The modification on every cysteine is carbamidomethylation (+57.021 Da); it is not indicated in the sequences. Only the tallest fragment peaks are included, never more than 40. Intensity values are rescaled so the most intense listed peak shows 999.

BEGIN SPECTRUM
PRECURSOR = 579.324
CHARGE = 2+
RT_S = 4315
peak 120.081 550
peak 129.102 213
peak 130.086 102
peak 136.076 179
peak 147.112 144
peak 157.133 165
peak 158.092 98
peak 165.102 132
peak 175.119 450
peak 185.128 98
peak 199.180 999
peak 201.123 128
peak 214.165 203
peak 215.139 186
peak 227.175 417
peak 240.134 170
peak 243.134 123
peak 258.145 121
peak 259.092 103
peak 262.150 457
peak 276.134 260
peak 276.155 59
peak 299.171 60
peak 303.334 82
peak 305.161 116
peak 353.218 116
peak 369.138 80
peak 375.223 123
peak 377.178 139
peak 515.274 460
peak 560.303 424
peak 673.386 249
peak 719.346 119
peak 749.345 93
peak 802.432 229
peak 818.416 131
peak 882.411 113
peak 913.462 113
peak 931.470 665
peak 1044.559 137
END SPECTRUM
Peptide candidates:
1) LLEELGQVEK, 0.99
Elemental formula: C51H88N12O18; Explained intensity: 51%; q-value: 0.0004; Observed mass: 1156.633 Da
Ions assigned: {"y1": 147.112, "y2": 276.155, "y3": 375.223, "y5": 560.303, "y6": 673.386, "y7": 802.432, "y8": 931.470, "y9": 1044.559, "b2": 227.175, "y1-H2O": 129.102, "y1-NH3": 130.086, "y2-H2O": 258.145, "y8-H2O": 913.462, "a2": 199.180, "int(LE-CO)": 215.139, "int(LE)": 243.134, "int(EE)": 259.092, "int(LGQ)": 299.171}

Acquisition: The peptides result from digestion with trypsin. Acquisition instrument: Q Exactive HF.